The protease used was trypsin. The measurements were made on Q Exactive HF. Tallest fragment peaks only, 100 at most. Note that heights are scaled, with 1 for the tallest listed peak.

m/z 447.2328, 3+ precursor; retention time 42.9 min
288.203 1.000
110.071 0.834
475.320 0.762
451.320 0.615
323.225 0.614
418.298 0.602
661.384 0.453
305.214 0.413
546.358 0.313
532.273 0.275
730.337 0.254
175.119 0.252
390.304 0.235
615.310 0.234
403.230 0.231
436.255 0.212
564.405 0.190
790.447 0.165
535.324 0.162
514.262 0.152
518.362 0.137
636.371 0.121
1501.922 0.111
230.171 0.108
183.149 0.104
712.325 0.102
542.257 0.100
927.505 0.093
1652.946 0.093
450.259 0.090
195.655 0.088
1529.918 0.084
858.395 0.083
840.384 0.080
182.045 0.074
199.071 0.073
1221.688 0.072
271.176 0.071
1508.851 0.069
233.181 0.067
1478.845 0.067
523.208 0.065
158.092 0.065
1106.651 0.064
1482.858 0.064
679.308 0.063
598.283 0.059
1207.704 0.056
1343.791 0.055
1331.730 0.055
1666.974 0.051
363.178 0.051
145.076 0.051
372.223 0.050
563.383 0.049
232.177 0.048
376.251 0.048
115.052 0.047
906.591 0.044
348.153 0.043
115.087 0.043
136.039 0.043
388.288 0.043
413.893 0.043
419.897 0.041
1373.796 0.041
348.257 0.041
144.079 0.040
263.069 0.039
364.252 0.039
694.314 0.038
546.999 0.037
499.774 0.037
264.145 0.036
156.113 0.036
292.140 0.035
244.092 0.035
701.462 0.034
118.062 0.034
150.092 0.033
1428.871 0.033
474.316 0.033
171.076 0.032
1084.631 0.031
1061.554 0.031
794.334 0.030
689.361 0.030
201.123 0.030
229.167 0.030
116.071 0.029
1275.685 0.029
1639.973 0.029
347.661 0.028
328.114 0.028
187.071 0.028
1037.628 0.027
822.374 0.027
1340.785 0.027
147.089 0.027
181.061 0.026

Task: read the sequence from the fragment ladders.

The precursor is at m/z 447.2328, its charge is 3+, and its neutral mass is 1338.677 Da.

y fragments, read from the C-terminus, starting with one water and one proton (19.018):
y1 175.119: +156.101 = R
y2 288.203: +113.084 = L/I
y3 403.230: +115.027 = D
y4 532.273: +129.043 = E
y5 679.308: +147.035 = M(+15.99)
y6 794.334: +115.026 = D
Intact peptide (MH+) less the final y ion: 545.35 = possibly L/I + Q, after taking off the terminal +304.21 (order not shown)

The b-ion series, read from the N-terminus, with a start of 1.007 (one proton):
b1 418.298: +417.291 = L/I with the terminal +304.21
b2 475.320: +57.022 = G
b3 546.358: +71.038 = A
b4 661.384: +115.026 = D

Answer: the peptide is (+304.21)-LGADM(+15.99)EDLR, with calculated mass 1338.677 Da. Caveat: nothing in these steps tells L from I.

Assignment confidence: secure, 99%
Peak assignments: y(1)-NH3 158.092, y(1) 175.119, int. GAD 244.092, y(2)-NH3 271.176, y(2) 288.203, cleaved tag 305.214, a(1) 390.304, y(3) 403.230, b(1) 418.298, b(2) 475.320, y(4)-H2O 514.262, a(3) 518.362, y(4) 532.273, b(3) 546.358, y(5)-CH4SO 615.310, b(4) 661.384, y(5) 679.308, y(6)-CH4SO 730.337, y(6) 794.334, y(8)-CH4SO 858.395